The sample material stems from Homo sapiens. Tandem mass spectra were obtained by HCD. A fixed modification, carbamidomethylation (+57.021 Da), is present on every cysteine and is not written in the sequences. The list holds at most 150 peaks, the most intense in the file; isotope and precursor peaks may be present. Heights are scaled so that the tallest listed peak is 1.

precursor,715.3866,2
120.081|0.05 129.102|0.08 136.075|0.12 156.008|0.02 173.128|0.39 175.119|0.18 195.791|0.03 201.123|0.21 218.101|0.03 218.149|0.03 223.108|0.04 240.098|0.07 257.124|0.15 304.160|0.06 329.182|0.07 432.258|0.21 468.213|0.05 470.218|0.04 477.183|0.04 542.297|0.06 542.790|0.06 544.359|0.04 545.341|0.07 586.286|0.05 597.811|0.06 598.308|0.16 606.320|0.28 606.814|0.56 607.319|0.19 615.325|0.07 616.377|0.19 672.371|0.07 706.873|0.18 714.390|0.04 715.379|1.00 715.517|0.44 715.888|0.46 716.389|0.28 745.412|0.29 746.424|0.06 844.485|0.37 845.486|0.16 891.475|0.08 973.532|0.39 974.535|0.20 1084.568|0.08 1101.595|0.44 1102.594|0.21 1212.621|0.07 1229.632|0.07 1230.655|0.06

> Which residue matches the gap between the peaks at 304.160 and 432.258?
Difference 128.098, in line with lysine (K) (residue mass 128.095).

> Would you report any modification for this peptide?
Nope.

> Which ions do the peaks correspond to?
y1 (175.119), y2 (304.160), y3 (432.258), y4 (545.341), y5 (616.377), y6 (745.412), y7 (844.485), y8 (973.532), y9 (1101.595), y10 (1229.632), y10²⁺ (615.325), b2 (201.123), b3 (329.182), b5 (586.286), y9-NH3 (1084.568), y9-H2O²⁺ (542.297), y9-NH3²⁺ (542.790), y10-NH3 (1212.621), y10-H2O²⁺ (606.320), y10-NH3²⁺ (606.814), a2 (173.128), parent-NH3²⁺ (706.873), QQ internal (257.124), y10-NH3²⁺ M+1 (607.319), y7 M+1 (845.486), y8 M+1 (974.535), y9 M+1 (1102.594)

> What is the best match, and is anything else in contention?
SLQQEVEALKER (99%)